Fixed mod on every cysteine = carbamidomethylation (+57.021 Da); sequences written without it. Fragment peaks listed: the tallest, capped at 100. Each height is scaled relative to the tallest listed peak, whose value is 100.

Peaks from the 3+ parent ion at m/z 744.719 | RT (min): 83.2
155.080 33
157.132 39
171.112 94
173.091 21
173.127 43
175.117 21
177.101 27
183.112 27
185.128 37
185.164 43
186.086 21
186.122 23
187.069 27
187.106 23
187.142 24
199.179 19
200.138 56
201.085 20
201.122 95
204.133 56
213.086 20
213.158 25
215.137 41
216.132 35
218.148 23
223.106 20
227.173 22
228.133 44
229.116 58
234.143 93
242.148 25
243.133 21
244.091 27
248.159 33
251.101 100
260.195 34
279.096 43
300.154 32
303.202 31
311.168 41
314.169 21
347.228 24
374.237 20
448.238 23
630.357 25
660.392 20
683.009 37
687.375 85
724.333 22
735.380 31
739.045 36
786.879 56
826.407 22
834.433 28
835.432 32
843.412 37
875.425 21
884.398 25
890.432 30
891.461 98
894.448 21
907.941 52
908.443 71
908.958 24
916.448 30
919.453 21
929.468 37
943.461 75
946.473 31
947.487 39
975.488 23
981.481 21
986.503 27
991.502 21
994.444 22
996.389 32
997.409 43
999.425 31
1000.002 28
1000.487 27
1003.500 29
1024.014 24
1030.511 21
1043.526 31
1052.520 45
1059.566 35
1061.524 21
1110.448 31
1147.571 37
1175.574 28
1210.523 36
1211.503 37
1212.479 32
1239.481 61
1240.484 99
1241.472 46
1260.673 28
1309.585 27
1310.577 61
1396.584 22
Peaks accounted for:
| m/z | ion |
|---|---|
| 234.143 | y2 |
| 347.228 | y3 |
| 660.392 | y6 |
| 826.407 | y14^2 |
| 890.432 | y15^2 |
| 975.488 | y17^2 |
| 1024.014 | y18^2 |
| 683.009 | y18^3 |
| 1052.520 | y19^2 |
| 186.122 | b2 |
| 786.879 | b14^2 |
| 843.412 | b15^2 |
| 907.941 | b16^2 |
| 943.461 | b17^2 |
| 1000.002 | b18^2 |
| 1043.526 | b19^2 |
| 216.132 | y2-H2O |
| 201.122 | y4-NH3^2 |
| 946.473 | y9-NH3 |
| 991.502 | b18-NH3^2 |
| 739.045 | precursor-NH3^3 |
| 314.169 | int(IEA) |
| 908.443 | b16^2 isotope |
Best match: KGPGLQQMCLRTSDIEALSK, probability 99%
Mods: only the fixed ones | Elemental formula: C93H162N28O31S2 | Theoretical neutral mass: 2231.1402 Da | Bonds covered: 11 of 19 | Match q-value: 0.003

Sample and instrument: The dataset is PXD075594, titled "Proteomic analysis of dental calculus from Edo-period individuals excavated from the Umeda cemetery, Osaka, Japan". Sample conditions: organism: Homo sapiens; material: dental calculus (archaeological). For digestion, trypsin was used. MS/MS on Q Exactive Plus, fragmentation by HCD.